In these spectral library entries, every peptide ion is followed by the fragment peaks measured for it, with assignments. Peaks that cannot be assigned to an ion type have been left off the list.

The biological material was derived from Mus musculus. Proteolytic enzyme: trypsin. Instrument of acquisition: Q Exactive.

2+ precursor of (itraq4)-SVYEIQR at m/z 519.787
101.071(6) (immonium Q)
112.087(6) (immonium R-NH3)
136.076(22) (immonium Y)
145.108(54) (cleaved tag)
157.108(5) (y(1)-H2O)
158.092(22) (y(1)-NH3)
175.119(100) (y(1))
204.145(18) (a(1))
232.141(33) (b(1))
286.151(16) (y(2)-NH3)
303.178(9) (y(2))
331.209(12) (b(2))
399.234(6) (y(3)-NH3)
416.261(20) (y(3))
466.279(6) (a(3))
494.273(11) (b(3))
510.786(5) (p-H2O++)
545.305(11) (y(4))
595.322(14) (a(4))
623.316(33) (b(4))
708.366(29) (y(5))
736.404(5) (b(5))
807.437(27) (y(6))
864.454(5) (b(6))
Conf.: very high, 99%

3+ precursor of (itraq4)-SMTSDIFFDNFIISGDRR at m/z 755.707
112.087(6) (immonium R-NH3)
120.081(94) (immonium F)
145.109(25) (cleaved tag)
166.114(41) (y(2)++)
175.119(59) (y(1))
201.123(7) (internal IS)
204.146(6) (a(1))
230.077(4) (internal DN)
232.140(21) (b(1))
233.165(4) (internal IF-CO)
234.123(9) (internal NF-CO)
261.159(5) (internal IF)
262.118(7) (internal NF)
263.102(6) (internal FD)
267.149(5) (internal FF-CO)
286.103(5) (internal TSD-H2O)
295.143(6) (internal FF)
295.653(4) (y(5)++)
304.113(8) (internal TSD)
313.209(6) (y(2)-H2O)
314.192(13) (y(2)-NH3)
316.149(6) (internal SDI)
331.220(29) (y(2))
352.196(6) (y(6)++)
363.182(7) (b(2))
375.202(8) (internal NFI)
377.145(6) (internal FDN)
410.171(6) (internal FFD)
435.154(6) (internal MTSD)
446.218(8) (b(3)-H2O)
464.229(5) (b(3))
539.294(24) (y(9)++)
551.261(4) (b(4))
572.289(5) (y(5)-H2O)
573.274(13) (y(5)-NH3)
596.807(5) (y(10)++)
648.276(9) (b(5)-H2O)
666.289(100) (b(5))
670.341(6) (y(11)++)
685.375(8) (y(6)-H2O)
686.359(16) (y(6)-NH3)
703.381(7) (y(6))
743.875(5) (y(12)++)
751.381(6) (a(6))
779.373(46) (b(6))
799.445(13) (y(7)-NH3)
800.422(10) (y(13)++)
800.917(12) (y(13)++ iso1)
898.446(5) (a(7))
926.440(17) (b(7))
1060.556(7) (y(9)-NH3)
1175.581(7) (y(10)-NH3)
1188.534(7) (b(9))
1322.647(7) (y(11)-NH3)
Conf.: very high, 99%

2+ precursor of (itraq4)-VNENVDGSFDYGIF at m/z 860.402
120.081(52) (immonium F)
136.076(77) (immonium Y)
143.118(25) (internal GI-CO)
145.061(3) (internal GS)
145.108(11) (cleaved tag)
166.086(13) (y(1))
171.112(6) (internal GI)
173.055(3) (internal DG)
207.112(6) (internal SF-CO)
215.103(2) (internal VD)
216.181(6) (a(1))
221.092(5) (internal YG)
235.108(8) (internal SF)
242.077(4) (internal DGS-H2O)
244.093(5) (internal NE)
244.177(11) (b(1))
251.102(21) (internal DY-CO)
260.087(5) (internal DGS)
263.102(15) (internal FD)
279.097(12) (internal DY)
279.170(4) (y(2))
336.119(10) (internal DYG)
350.135(6) (internal SFD)
358.136(4) (internal NEN)
358.221(15) (b(2))
407.156(4) (internal DGSF)
426.164(2) (internal FDY)
457.205(3) (internal NENV)
459.267(11) (a(3))
487.264(38) (b(3))
573.311(8) (a(4))
583.295(5) (b(4)-H2O)
584.281(7) (b(4)-NH3)
601.306(100) (b(4))
672.380(16) (a(5))
682.363(4) (b(5)-H2O)
683.352(3) (b(5)-NH3)
700.375(62) (b(5))
797.393(4) (b(6)-H2O)
798.374(8) (b(6)-NH3)
815.402(50) (b(6))
854.409(2) (b(7)-H2O)
855.398(3) (b(7)-NH3)
872.423(23) (b(7))
931.461(6) (a(8))
941.444(34) (b(8)-H2O)
959.455(18) (b(8))
1078.529(3) (a(9))
1088.511(5) (b(9)-H2O)
1106.527(2) (b(9))
1203.536(6) (b(10)-H2O)
1204.525(7) (b(10)-NH3)
1221.547(29) (b(10))
1441.638(2) (b(12))
Conf.: very high, 99%